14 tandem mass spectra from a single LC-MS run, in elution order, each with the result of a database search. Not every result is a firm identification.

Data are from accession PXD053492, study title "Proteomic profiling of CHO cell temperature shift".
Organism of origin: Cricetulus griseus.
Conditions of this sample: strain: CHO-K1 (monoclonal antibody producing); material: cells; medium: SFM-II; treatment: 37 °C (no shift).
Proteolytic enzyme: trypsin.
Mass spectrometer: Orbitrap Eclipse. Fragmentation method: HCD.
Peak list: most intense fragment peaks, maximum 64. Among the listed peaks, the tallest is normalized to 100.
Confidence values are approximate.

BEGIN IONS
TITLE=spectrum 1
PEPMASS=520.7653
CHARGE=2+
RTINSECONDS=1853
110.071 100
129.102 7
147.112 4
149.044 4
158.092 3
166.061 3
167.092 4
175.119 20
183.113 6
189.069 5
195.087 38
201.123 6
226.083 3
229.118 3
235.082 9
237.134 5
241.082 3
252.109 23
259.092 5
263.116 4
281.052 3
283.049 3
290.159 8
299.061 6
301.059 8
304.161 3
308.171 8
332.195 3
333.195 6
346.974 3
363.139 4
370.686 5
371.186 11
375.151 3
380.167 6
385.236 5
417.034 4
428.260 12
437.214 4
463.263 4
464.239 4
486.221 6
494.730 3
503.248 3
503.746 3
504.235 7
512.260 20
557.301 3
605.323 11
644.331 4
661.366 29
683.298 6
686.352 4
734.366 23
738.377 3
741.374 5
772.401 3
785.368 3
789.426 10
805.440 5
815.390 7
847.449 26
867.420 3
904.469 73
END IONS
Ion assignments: 110.07 -> imm. H | 158.09 -> y1-NH3+ | 175.12 -> y1+ | 235.08 -> b2-NH3+ | 252.11 -> b2+ | 304.16 -> y2+ | 363.14 -> b3-NH3+ | 380.17 -> b3+ | 661.37 -> y5+ | 772.40 -> y6-NH3+ | 789.43 -> y6+
Possible peptides:
1. NHQPFLER - probable

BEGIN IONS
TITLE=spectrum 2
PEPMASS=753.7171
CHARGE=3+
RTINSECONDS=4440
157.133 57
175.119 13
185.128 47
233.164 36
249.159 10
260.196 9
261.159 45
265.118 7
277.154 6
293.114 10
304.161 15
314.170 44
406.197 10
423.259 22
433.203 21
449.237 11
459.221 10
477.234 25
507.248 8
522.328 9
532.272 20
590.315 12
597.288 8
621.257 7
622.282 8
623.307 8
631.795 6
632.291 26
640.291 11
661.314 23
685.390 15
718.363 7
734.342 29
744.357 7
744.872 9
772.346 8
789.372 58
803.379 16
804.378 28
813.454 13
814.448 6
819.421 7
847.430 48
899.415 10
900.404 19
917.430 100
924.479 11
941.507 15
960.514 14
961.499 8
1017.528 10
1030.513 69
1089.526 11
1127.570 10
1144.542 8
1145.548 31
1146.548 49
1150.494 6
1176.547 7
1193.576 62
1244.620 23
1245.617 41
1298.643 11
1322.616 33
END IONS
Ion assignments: 260.20 -> y2+ | 423.26 -> y3+ | 522.33 -> y4+ | 685.39 -> y5+ | 734.34 -> b6+ | 813.45 -> y6+ | 847.43 -> b7+ | 924.48 -> y7-NH3+ | 941.51 -> y7+ | 960.51 -> b8+ | 1017.53 -> b9+ | 1127.57 -> y9+ | 1298.64 -> y11+
Possible peptides:
1. IPHQEEIIGNGEQQYVYIK at M+1 - probable
2. IPHQEEIIGN[Deamidated]GEQQYVYIK - outside chance

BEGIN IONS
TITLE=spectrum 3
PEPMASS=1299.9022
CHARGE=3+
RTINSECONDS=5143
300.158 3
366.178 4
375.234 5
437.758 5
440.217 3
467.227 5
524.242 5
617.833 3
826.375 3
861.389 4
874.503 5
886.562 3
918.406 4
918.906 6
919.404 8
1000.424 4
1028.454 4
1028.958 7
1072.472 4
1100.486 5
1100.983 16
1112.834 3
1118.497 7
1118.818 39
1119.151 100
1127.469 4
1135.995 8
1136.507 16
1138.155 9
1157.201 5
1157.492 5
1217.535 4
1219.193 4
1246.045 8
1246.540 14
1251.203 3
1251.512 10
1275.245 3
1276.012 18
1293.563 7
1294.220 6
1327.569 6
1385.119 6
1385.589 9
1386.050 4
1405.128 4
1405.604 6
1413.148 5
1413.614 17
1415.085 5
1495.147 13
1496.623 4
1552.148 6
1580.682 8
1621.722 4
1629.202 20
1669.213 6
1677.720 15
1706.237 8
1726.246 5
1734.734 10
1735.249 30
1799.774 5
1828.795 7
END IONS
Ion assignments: 300.16 -> internal-LGE | 366.18 -> internal-PPGN | 375.23 -> y3+ | 437.76 -> y7++ | 467.23 -> b6-H2O+ | 524.24 -> b7-H2O+ | 861.39 -> y14++ | 874.50 -> y7+ | 918.41 -> y15++ | 918.91 -> y15++ M+1 | 919.40 -> y15++ M+2 | 1028.45 -> y17++ | 1028.96 -> y17++ M+1 | 1100.49 -> y19++ | 1100.98 -> y19++ M+1 | 1127.47 -> y20-NH3++ | 1136.00 -> y20++ | 1136.51 -> y20++ M+1 | 1217.54 -> y21++ | 1246.05 -> y22++ | 1246.54 -> y22++ M+1 | 1293.56 -> prec-NH3+++ | 1327.57 -> y23++ | 1405.60 -> b15+ | 1413.61 -> y25++ | 1495.15 -> y26++ | 1552.15 -> y27++ | 1580.68 -> y28++ | 1629.20 -> y29++ | 1669.21 -> y30-NH3++ | 1677.72 -> y30++ | 1706.24 -> y31++ | 1726.25 -> y32-NH3++ | 1734.73 -> y32++ | 1735.25 -> y32++ M+1
Possible peptides:
1. AGLGEGGPPGNYGN[Deamidated]YGYAGSGYNAC[Carbamidomethyl]EEENDRLTESLR at M+2 - favoured

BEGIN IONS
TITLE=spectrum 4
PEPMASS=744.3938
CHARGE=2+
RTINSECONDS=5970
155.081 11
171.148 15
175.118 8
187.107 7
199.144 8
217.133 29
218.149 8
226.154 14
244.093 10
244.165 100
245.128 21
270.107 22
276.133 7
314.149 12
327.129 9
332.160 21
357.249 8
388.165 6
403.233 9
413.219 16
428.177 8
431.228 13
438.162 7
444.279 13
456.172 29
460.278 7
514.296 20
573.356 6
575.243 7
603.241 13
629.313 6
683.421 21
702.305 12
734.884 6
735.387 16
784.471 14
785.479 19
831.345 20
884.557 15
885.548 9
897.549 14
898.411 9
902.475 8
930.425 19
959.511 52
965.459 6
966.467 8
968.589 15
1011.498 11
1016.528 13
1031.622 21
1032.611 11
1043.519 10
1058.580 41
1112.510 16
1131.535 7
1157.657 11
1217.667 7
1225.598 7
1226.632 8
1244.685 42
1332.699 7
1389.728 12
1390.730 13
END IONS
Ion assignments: 175.12 -> y1+ | 244.09 -> b2+ | 683.42 -> y6+ | 735.39 -> prec-H2O++ | 784.47 -> y7+ | 897.55 -> y8+ | 968.59 -> y9+ | 1112.51 -> b10-NH3+ | 1225.60 -> b11-NH3+ | 1244.69 -> y11+
Possible peptides:
1. QDFEALTPNLLAR - probable
Probable co-eluting peptide: PGDGEFVEVISLPK (2+, m/z 743.89): 155.08 -> b2+ | 244.17 -> y2+ | 270.11 -> b3+ | 327.13 -> b4+ | 357.25 -> y3+ | 444.28 -> y4+ | 456.17 -> b5+ | 603.24 -> b6+ | 702.31 -> b7+ | 785.48 -> y7+ | 930.43 -> b9+ | 1332.70 -> y12+ | 1389.73 -> y13+

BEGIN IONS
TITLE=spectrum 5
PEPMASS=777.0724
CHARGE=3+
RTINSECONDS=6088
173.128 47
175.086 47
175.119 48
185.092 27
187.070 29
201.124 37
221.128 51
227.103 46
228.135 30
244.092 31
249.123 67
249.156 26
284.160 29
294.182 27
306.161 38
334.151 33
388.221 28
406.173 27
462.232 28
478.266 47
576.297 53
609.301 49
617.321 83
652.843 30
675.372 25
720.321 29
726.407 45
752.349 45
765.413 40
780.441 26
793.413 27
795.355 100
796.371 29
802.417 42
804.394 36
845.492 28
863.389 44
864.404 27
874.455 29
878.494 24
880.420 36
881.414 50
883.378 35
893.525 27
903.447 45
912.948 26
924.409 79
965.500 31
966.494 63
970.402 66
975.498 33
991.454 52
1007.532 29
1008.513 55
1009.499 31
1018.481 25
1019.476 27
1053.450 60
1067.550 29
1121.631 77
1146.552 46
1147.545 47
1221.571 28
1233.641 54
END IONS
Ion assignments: 185.09 -> b2+ | 284.16 -> b3+ | 294.18 -> y2+ | 726.41 -> b7+ | 752.35 -> y7+ | 863.39 -> y8-NH3+ | 880.42 -> y8+ | 966.49 -> y18++ | 991.45 -> y9-NH3+ | 1007.53 -> b10+
Possible peptides:
1. SPVISIEPPSLTVQQGQDASFK at M+1 - probable

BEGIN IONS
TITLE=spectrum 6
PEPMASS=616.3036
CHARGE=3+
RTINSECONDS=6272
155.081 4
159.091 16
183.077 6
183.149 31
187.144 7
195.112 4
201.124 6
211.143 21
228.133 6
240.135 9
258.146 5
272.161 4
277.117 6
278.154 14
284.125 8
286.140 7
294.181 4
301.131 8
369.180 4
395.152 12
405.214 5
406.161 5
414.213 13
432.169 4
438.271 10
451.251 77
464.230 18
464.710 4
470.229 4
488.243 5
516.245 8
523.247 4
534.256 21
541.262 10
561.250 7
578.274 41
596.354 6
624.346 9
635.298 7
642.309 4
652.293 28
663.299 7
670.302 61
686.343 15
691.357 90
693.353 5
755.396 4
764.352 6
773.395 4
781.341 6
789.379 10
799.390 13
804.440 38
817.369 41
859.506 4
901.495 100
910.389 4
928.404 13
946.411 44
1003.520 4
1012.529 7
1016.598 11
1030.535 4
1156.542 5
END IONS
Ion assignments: 159.09 -> imm. W | 183.08 -> b2-H2O+ | 183.15 -> internal-PL-CO | 211.14 -> internal-PL | 228.13 -> internal-LN | 240.14 -> internal-E[Dehydrated]K | 258.15 -> internal-KE | 277.12 -> internal-EF | 278.15 -> y2+ | 284.13 -> b3-H2O+ | 301.13 -> internal-NW | 395.15 -> b4-H2O+ | 405.21 -> internal-KEF | 406.16 -> internal-EFE | 414.21 -> internal-LNW | 432.17 -> internal-NWM | 438.27 -> internal-PLLN | 451.25 -> y7++ | 464.23 -> y3+ | 464.71 -> b8-H2O++ | 516.25 -> internal-E[Dehydrated]KEF | 523.25 -> b5-H2O+ | 534.26 -> internal-KEFE | 541.26 -> b5+ | 561.25 -> y4-NH3+ | 578.27 -> y4+ | 624.35 -> internal-PLLNW | 642.31 -> a6+ | 652.29 -> b6-H2O+ | 670.30 -> b6+ | 691.36 -> y5+ | 773.40 -> y12++ | 789.38 -> a7+ | 804.44 -> y6+ | 817.37 -> b7+ | 901.50 -> y7+ | 928.40 -> b8-H2O+ | 946.41 -> b8+ | 1012.53 -> y8-H2O+ | 1030.54 -> y8+ | 1156.54 -> b10+
Possible peptides:
1. EATE[Dehydrated]KEFEPLLNWMK - uncertain
2. EAT[Dehydrated]EKEFEPLLNWMK - outside chance
3. E[Dehydrated]ATEKEFEPLLNWMK - outside chance

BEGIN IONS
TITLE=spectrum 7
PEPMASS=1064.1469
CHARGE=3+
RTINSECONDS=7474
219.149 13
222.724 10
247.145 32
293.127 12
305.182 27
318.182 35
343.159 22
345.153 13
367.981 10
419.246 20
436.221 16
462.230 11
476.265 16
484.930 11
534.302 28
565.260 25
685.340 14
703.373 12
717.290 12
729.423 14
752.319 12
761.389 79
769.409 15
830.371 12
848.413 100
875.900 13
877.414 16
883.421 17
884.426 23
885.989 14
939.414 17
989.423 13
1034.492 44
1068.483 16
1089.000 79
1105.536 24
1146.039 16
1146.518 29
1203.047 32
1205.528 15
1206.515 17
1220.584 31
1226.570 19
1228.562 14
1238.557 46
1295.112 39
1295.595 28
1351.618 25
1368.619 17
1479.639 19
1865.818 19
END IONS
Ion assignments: 219.15 -> a2+ | 247.15 -> b2+ | 305.18 -> y3+ | 318.18 -> b3+ | 345.15 -> internal-AWS | 436.22 -> y4+ | 565.26 -> y5+ | 761.39 -> y7+ | 848.41 -> y8+ | 1034.49 -> y9+ | 1105.54 -> y10+ | 1220.58 -> y11+ | 1351.62 -> b12-NH3+ | 1368.62 -> b12+
Possible peptides:
1. VFAWGMGTNYQLGTGQEEDAWSPVEMTGK at M+1 - probable

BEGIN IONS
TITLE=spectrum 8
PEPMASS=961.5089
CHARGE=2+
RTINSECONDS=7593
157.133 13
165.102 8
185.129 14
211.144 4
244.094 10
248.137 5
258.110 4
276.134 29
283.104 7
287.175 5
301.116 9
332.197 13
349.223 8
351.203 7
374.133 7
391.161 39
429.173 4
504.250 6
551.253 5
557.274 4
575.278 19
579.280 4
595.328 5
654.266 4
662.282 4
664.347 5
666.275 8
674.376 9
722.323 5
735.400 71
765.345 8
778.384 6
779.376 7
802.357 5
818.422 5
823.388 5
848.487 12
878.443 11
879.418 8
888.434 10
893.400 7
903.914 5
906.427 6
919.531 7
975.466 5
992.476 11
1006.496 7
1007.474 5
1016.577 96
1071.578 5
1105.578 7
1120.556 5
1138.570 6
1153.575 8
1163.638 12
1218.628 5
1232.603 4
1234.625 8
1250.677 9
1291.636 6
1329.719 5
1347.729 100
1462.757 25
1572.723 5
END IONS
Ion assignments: 157.13 -> a2+ | 185.13 -> b2+ | 211.14 -> internal-LP | 244.09 -> internal-QD | 248.14 -> internal-FQ-CO | 276.13 -> internal-FQ | 332.20 -> b3+ | 351.20 -> y3+ | 391.16 -> internal-FQD | 557.27 -> b5-H2O+ | 575.28 -> b5+ | 674.38 -> y13++ | 735.40 -> y7+ | 848.49 -> y8+ | 878.44 -> a8+ | 888.43 -> b8-H2O+ | 906.43 -> b8+ | 919.53 -> y9+ | 1016.58 -> y10+ | 1163.64 -> y11+ | 1250.68 -> y12+ | 1329.72 -> y13-H2O+ | 1347.73 -> y13+ | 1462.76 -> y14+
Possible peptides:
1. ALFQDPSFPALPSSLGFK - secure

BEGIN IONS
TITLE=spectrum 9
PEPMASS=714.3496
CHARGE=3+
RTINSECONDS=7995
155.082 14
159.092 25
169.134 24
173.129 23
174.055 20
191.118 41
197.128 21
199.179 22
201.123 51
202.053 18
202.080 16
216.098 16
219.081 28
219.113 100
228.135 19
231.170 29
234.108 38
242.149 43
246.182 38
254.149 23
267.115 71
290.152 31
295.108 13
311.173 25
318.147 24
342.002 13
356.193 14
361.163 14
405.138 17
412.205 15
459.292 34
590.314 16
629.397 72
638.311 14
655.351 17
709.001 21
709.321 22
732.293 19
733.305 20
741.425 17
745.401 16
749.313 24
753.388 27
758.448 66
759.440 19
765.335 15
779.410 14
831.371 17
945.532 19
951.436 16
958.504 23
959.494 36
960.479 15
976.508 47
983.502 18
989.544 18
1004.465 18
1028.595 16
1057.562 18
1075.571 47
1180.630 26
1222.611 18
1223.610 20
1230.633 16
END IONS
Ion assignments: 159.09 -> imm. W | 173.13 -> y3++ | 246.18 -> y2+ | 254.15 -> internal-GPV | 267.12 -> a2+ | 295.11 -> b2+ | 318.15 -> internal-VAM[Oxidation] | 405.14 -> internal-W[Dioxidation]EG | 459.29 -> y4+ | 629.40 -> y6+ | 732.29 -> b7-NH3+ | 741.43 -> y7-NH3+ | 758.45 -> y7+ | 831.37 -> b8-NH3+ | 958.50 -> y8-H2O+ | 959.49 -> y8-NH3+ | 976.51 -> y8+ | 1057.56 -> y9-H2O+ | 1075.57 -> y9+ | 1222.61 -> y10+ | 1223.61 -> y10+ M+1
Possible peptides:
1. YMNSGPVVAM[Oxidation]VW[Dioxidation]EGLNVVK - probable

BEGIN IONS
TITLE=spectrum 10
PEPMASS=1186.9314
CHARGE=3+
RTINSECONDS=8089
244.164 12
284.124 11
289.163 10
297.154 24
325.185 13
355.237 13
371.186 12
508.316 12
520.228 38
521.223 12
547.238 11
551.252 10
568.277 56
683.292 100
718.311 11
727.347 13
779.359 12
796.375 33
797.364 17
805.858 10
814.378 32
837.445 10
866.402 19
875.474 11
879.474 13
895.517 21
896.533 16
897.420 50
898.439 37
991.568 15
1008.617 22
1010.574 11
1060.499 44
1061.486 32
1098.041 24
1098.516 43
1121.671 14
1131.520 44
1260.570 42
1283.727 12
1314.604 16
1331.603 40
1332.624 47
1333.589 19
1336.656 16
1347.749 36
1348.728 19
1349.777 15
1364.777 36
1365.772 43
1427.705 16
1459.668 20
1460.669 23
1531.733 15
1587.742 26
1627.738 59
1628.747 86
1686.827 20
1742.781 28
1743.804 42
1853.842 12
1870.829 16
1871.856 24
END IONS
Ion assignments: 284.12 -> internal-DPA | 289.16 -> y2+ | 297.15 -> internal-PAQ | 325.19 -> internal-PNI | 355.24 -> b3+ | 508.32 -> b5-NH3+ | 520.23 -> y4+ | 683.29 -> y5+ | 779.36 -> y6-NH3+ | 796.38 -> y6+ | 805.86 -> y14-NH3++ | 814.38 -> y14++ | 895.52 -> b8+ | 897.42 -> y7+ | 991.57 -> b9-NH3+ | 1008.62 -> b9+ | 1060.50 -> y8+ | 1121.67 -> b10+ | 1131.52 -> y9+ | 1260.57 -> y10+ | 1314.60 -> y11-NH3+ | 1331.60 -> y11+ | 1332.62 -> y23++ | 1347.75 -> b12-NH3+ | 1364.78 -> b12+ | 1365.77 -> b12+ M+1 | 1459.67 -> y12+ | 1460.67 -> y12+ M+1 | 1627.74 -> y14+ | 1628.75 -> y14+ M+1 | 1742.78 -> y15+ | 1853.84 -> y16-NH3+ | 1870.83 -> y16+
Possible peptides:
1. QILLGIQELLNEPNIQDPAQAEAYTIYCQNR - secure

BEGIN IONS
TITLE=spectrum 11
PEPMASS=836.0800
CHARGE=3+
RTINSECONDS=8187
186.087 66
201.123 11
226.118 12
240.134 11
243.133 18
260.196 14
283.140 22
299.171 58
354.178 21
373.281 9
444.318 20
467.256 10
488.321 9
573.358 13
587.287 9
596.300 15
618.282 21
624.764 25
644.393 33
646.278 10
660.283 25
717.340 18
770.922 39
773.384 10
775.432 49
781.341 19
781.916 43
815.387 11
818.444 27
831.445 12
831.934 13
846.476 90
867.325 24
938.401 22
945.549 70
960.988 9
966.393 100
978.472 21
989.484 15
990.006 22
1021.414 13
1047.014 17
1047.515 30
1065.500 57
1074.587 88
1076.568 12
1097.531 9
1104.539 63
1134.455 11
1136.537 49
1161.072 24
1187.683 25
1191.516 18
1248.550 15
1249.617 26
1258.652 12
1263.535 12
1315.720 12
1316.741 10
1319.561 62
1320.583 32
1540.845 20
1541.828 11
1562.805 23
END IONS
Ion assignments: 186.09 -> b2+ | 226.12 -> internal-PGA | 243.13 -> internal-IE | 260.20 -> y2+ | 283.14 -> internal-PGAG | 299.17 -> b3+ | 354.18 -> internal-PGAGA | 373.28 -> y3+ | 444.32 -> y4+ | 573.36 -> y5+ | 644.39 -> y6+ | 770.92 -> y16++ | 775.43 -> y7+ | 846.48 -> y8+ | 867.33 -> b8+ | 938.40 -> a9+ | 945.55 -> y9+ | 966.39 -> b9+ | 1047.01 -> y21++ | 1047.52 -> y21++ M+1 | 1074.59 -> y10+ | 1104.54 -> y22++ | 1161.07 -> y23++ | 1187.68 -> y11+ | 1191.52 -> b12+ | 1315.72 -> y13+ | 1319.56 -> b14+ | 1540.85 -> y16+
Possible peptides:
1. NAIDDGC[Carbamidomethyl]VVPGAGAIEVAMAEALIK, carrying a sodium ion in place of a proton (+21.982 Da) at an undetermined site - probable

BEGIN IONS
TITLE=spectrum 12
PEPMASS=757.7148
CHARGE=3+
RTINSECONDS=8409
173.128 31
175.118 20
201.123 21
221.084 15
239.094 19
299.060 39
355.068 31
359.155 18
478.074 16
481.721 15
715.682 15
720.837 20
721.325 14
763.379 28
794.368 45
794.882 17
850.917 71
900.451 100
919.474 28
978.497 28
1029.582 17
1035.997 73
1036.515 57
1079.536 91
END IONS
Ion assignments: 173.13 -> a2+ | 175.12 -> y1+ | 201.12 -> b2+ | 359.16 -> internal-SDGV | 720.84 -> y13++ | 763.38 -> y6+ | 794.37 -> y14++ | 850.92 -> y15++ | 900.45 -> y16++ | 919.47 -> y8+ | 978.50 -> y18++ | 1036.00 -> y19++ | 1079.54 -> y20++
Possible peptides:
1. ISDGVVLFIDAAEGVMLNTER plus a sodium ion in place of a proton (+21.982 Da), site not determined - probable

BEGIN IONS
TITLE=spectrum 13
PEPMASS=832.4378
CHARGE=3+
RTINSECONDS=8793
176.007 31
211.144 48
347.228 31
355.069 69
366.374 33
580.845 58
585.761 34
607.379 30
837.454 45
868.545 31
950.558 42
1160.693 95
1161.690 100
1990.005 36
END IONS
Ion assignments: 347.23 -> y3+ | 580.85 -> y10++ | 607.38 -> y5+ | 950.56 -> y8+ | 1160.69 -> y10+ | 1161.69 -> y10+ M+1
Possible peptides:
1. QVWDSEETVFLPLLTEFLSIK at M+1 - uncertain

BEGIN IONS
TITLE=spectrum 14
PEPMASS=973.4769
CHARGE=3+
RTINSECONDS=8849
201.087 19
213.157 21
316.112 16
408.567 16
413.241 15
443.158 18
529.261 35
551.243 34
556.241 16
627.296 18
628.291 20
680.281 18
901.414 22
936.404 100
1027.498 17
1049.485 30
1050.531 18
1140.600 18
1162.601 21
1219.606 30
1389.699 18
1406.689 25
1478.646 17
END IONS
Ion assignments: 201.09 -> internal-EA | 213.16 -> b2+ | 316.11 -> internal-AED | 413.24 -> b4+ | 529.26 -> y6+ | 680.28 -> y7+ | 936.40 -> y10+ | 1027.50 -> b9+ | 1049.49 -> y11+ | 1140.60 -> b10+
Possible peptides:
1. LVEALEENELTSLAEDLLGQAEPDGGLA and a sodium ion in place of a proton (+21.982 Da), position not fixed by the fragments - uncertain